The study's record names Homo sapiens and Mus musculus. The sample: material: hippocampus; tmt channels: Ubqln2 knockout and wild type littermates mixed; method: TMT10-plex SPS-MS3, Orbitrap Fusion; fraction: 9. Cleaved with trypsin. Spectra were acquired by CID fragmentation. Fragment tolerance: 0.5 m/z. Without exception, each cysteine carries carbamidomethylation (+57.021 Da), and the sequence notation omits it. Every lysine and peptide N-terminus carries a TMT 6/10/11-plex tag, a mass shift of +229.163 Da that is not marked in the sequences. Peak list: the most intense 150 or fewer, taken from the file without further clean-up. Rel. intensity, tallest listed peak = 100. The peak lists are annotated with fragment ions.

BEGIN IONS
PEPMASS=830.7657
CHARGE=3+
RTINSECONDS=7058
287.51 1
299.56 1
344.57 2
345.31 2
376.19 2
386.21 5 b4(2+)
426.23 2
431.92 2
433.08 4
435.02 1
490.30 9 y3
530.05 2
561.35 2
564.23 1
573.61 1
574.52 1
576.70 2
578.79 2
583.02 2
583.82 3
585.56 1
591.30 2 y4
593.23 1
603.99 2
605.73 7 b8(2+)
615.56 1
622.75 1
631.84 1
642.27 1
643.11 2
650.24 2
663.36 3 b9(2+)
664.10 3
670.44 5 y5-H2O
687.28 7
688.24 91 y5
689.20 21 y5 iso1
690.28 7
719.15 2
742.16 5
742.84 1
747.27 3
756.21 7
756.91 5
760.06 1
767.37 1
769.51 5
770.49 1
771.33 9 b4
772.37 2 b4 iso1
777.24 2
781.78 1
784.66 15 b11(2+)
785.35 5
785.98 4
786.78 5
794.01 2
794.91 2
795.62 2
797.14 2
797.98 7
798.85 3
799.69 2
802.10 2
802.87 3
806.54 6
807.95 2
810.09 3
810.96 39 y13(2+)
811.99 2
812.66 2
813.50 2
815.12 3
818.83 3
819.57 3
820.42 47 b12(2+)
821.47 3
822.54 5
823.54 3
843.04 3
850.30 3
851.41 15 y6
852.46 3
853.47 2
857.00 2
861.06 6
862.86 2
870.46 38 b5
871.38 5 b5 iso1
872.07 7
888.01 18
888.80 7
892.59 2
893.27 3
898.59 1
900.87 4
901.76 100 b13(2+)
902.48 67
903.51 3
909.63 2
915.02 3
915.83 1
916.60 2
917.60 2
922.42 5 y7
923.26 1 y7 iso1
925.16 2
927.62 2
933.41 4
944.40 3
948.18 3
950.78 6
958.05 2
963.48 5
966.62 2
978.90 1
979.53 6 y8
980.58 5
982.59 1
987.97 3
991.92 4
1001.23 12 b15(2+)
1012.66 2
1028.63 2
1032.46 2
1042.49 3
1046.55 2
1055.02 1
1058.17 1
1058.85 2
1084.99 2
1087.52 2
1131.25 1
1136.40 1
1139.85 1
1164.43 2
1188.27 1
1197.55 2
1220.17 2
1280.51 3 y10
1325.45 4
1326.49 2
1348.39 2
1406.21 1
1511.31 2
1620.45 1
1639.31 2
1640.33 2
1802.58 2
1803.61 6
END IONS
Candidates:
1. HYLQVPQDDWGAYPTGGK (confidence 0.99)
PTMs: only the fixed ones
Chemical formula: C109[13C]8H170N26[15N]2O32
Monoisotopic mass: 2489.2745 Da
Bonds covered: 10 of 17
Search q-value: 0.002
Protein match: Disks large-associated protein 2 (Dlgap2, Q8BJ42)
Species: Mus musculus
Order taken from the database: H1-Q4, P6-D8, G16-K18